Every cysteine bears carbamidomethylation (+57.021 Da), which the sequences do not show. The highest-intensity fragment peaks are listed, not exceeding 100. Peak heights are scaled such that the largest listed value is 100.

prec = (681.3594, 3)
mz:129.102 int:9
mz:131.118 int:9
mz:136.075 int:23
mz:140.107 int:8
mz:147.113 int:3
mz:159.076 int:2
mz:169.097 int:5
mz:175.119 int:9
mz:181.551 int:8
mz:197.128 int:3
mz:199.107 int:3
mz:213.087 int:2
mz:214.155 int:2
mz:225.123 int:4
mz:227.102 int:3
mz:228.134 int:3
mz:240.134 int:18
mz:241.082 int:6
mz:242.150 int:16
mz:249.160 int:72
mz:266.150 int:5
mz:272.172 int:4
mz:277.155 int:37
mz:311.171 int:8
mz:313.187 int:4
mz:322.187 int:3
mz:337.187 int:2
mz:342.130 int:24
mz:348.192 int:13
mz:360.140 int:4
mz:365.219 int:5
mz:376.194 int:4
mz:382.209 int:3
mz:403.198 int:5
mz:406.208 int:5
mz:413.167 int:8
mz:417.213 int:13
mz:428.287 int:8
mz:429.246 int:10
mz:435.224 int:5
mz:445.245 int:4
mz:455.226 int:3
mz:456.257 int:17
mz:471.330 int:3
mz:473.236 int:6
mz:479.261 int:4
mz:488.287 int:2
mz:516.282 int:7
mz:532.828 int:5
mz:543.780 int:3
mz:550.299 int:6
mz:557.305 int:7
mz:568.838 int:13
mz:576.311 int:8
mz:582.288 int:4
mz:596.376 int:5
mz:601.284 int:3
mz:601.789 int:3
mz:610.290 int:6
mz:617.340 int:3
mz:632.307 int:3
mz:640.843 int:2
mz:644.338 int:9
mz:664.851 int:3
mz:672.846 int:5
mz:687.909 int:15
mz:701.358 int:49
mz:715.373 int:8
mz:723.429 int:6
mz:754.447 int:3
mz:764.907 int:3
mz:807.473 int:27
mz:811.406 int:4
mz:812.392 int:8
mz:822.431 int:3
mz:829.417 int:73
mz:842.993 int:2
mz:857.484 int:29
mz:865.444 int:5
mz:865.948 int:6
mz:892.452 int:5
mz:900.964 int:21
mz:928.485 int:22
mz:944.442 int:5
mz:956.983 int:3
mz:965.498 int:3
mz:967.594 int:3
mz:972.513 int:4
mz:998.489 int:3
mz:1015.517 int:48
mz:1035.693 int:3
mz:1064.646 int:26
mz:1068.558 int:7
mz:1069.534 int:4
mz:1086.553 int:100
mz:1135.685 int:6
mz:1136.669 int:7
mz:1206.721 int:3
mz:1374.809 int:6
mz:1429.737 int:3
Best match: LQASNVTNKNDPK[Propionyl]SINSR
Posterior probability: 0.75
Measured neutral mass: 2041.056 Da
Annotation: 175.119 [y1], 376.194 [y3], 576.311 [y5], 857.484 [y7], 429.246 [y7^2+], 972.513 [y8], 1086.553 [y9], 543.780 [y9^2+], 664.851 [y11^2+], 1429.737 [y12], 715.373 [y12^2+], 764.907 [y13^2+], 865.444 [y15^2+], 900.964 [y16^2+], 242.150 [b2], 313.187 [b3], 1069.534 [y9-NH3], 892.452 [y16-NH3^2+], 225.123 [b2-NH3], 382.209 [b4-H2O], 214.155 [a2], 455.226 [KNDP internal], 865.948 [y15^2+ isotope]

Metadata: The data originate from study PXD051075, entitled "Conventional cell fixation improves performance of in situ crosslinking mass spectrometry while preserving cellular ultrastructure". Species in the dataset: Escherichia coli and Homo sapiens. Sample conditions: strain: A549; material: cells; treatment: 4% formaldehyde fixation; dose: 1 mM labeling reagent; time: 30 min labeling; medium: Ham's F-12K with 10% FBS. Enzyme used for proteolysis: trypsin. Fragment spectra were generated by HCD and measured on Orbitrap Eclipse.